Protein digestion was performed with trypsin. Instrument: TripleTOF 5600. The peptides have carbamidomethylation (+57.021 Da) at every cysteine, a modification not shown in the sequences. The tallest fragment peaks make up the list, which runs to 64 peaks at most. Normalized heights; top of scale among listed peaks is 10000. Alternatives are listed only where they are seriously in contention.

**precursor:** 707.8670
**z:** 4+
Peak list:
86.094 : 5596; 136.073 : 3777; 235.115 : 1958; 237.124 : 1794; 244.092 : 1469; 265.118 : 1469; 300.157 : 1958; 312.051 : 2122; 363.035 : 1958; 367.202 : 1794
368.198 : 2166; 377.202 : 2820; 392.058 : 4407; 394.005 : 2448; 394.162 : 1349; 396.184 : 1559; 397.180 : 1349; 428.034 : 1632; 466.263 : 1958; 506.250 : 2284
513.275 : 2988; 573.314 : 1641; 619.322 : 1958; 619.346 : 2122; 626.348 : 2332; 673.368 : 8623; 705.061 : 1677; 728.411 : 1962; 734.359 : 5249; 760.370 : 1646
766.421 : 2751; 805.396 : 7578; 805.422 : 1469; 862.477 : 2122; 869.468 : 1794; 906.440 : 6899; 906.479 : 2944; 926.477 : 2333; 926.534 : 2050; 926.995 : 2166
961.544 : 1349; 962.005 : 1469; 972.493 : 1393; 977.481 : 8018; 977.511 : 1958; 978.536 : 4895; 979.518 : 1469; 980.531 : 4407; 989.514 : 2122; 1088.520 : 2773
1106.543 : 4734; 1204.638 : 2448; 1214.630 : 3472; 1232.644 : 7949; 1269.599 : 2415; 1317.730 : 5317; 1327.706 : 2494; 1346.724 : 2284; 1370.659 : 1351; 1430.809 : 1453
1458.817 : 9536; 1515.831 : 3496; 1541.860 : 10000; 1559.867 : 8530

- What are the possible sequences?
  RFRELASEVGSLLTYEATADLETEK
Assignment confidence: 0.99

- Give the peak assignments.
  86.094 [L/I immonium] | 136.073 [Y immonium] | 237.124 [TY-CO internal] | 265.118 [TY internal] | 300.157 [ADL internal] | 377.202 [y(3)] | 394.162 [TYE internal] | 506.250 [y(4)] | 573.314 [b(10)²⁺] | 619.322 [y(5)] | 673.368 [b(12)²⁺] | 734.359 [y(6)] | 805.396 [y(7)] | 906.440 [y(8)] | 926.477 [b(16)²⁺] | 962.005 [b(17)²⁺] | 972.493 [b(8)-NH3] | 977.481 [y(9)] | 989.514 [b(8)] | 1088.520 [y(10)-H2O] | 1106.543 [y(10)] | 1214.630 [b(11)-H2O] | 1232.644 [b(11)] | 1269.599 [y(11)] | 1327.706 [b(12)-H2O] | 1370.659 [y(12)] | 1430.809 [a(13)] | 1458.817 [b(13)] | 1541.860 [b(14)-H2O] | 1559.867 [b(14)]

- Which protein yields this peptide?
  Uracil phosphoribosyltransferase (upp, P0A8F2), residues 27 to 51.

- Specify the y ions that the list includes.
  y3, y4, y5, y6, y7, y8, y9, y10, y11 and y12.

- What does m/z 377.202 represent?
  The ion y(3) gives the peak at m/z 377.202; it corresponds to the last 3 residues (TEK), charge 1+.